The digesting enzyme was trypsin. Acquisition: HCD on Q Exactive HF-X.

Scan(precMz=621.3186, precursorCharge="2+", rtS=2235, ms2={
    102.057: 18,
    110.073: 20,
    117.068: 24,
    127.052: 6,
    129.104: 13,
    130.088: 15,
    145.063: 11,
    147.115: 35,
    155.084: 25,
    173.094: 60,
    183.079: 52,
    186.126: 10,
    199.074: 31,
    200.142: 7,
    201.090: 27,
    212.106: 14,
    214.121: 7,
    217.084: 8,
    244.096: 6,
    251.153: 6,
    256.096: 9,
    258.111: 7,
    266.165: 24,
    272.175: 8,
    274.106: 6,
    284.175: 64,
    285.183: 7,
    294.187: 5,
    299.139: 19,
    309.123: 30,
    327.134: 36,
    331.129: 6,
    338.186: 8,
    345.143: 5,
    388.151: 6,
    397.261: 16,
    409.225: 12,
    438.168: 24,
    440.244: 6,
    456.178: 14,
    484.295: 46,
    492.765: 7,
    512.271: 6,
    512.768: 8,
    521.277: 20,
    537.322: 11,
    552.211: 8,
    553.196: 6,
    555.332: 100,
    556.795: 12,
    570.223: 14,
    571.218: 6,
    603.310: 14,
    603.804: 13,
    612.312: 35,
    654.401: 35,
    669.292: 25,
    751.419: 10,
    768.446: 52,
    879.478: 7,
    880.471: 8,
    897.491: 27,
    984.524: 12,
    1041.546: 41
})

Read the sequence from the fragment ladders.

Precursor m/z = 621.3186, charge = 2+, neutral mass = 1240.623 Da.

Beginning at water plus a proton (19.018), read the y ions from the C-terminus:
y1 147.115: +128.097 = K
y2 284.175: +137.060 = H
y3 397.261: +113.086 = L/I
y4 484.295: +87.034 = S
y5 555.332: +71.037 = A
y6 654.401: +99.069 = V
y7 768.446: +114.045 = N
y8 897.491: +129.045 = E
y9 984.524: +87.033 = S
y10 1041.546: +57.022 = G
The last y ion falls 200.08 short of MH+, which corresponds to a gap that could be A + E

Reading the b ions from the N-terminus, with a proton (1.007) as the start:
b2 201.090: +200.083 = a gap that could be A + E
b3 258.111: +57.021 = G
b4 345.143: +87.032 = S

These steps get as far as <gap 200.083>GSENVASLHK, leaving the gaps open. Leu and Ile weigh the same, so both are written L.

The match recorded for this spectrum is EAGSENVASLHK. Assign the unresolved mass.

200.083 = EA (calculated 200.080)
Whole peptide: calculated 1240.605 Da, measured 1240.623.

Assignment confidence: confident
Peak labels: {"102.057": "a1", "110.073": "immonium H", "117.068": "GS-CO internal", "127.052": "GS-H2O internal", "129.104": "y1-H2O", "130.088": "y1-NH3", "145.063": "GS internal", "147.115": "y1", "173.094": "a2", "183.079": "b2-H2O", "186.126": "NV-CO internal", "199.074": "SE-H2O internal", "201.090": "b2", "214.121": "NV internal", "217.084": "SE internal", "244.096": "EN internal", "251.153": "LH internal", "256.096": "GSE-H2O internal", "258.111": "b3", "266.165": "y2-H2O", "274.106": "GSE internal", "284.175": "y2", "327.134": "b4-H2O", "331.129": "SEN internal", "338.186": "SLH internal", "345.143": "b4", "388.151": "GSEN internal", "397.261": "y3", "409.225": "ASLH internal", "440.244": "y8-H2O++", "456.178": "b5-H2O", "484.295": "y4", "492.765": "y9++", "512.271": "y10-H2O++", "512.768": "y10-NH3++", "521.277": "y10++", "537.322": "y5-H2O", "555.332": "y5", "556.795": "y11++", "570.223": "b6-H2O", "612.312": "precursor-H2O++", "654.401": "y6", "669.292": "b7-H2O", "751.419": "y7-NH3", "768.446": "y7", "879.478": "y8-H2O", "880.471": "y8-NH3", "897.491": "y8", "984.524": "y9", "1041.546": "y10"}